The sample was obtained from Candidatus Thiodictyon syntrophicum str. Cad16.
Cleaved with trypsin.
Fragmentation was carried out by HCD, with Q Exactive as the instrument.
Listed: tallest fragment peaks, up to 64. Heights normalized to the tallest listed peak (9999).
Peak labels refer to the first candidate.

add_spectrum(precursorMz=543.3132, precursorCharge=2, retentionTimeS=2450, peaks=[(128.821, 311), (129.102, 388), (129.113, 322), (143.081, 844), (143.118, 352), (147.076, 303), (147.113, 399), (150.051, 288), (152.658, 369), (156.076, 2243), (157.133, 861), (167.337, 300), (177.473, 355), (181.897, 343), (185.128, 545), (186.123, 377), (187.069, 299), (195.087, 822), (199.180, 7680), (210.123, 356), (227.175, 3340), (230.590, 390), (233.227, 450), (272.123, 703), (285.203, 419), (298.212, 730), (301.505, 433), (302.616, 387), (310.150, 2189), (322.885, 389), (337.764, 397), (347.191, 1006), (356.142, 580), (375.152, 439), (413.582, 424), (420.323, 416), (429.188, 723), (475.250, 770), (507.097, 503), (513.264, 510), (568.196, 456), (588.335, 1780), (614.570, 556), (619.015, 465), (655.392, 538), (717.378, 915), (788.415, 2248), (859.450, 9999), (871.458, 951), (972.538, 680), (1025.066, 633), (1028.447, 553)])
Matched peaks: 147.113: y1 +K, 347.191: y3 +AE, 475.250: y4 +Q, 588.335: y5 +L, 717.378: y6 +E, 788.415: y7 +A, 859.450: y8 +A, 972.538: y9 +L, 227.175: b2 +LL, 298.212: b3 +A, 129.102: y1-H2O, 199.180: a2, 143.081: int. AA, 157.133: int. LA-CO, 185.128: int. LA, 272.123: int. AAE
Match: LLAAELQAEK
Confidence in the match: 99%
Monoisotopic mass: 1084.6128 Da
Precursor mass error: -0.9 ppm
Backbone bonds with an ion: 8 of 9
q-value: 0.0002
Measured neutral mass: 1084.612 Da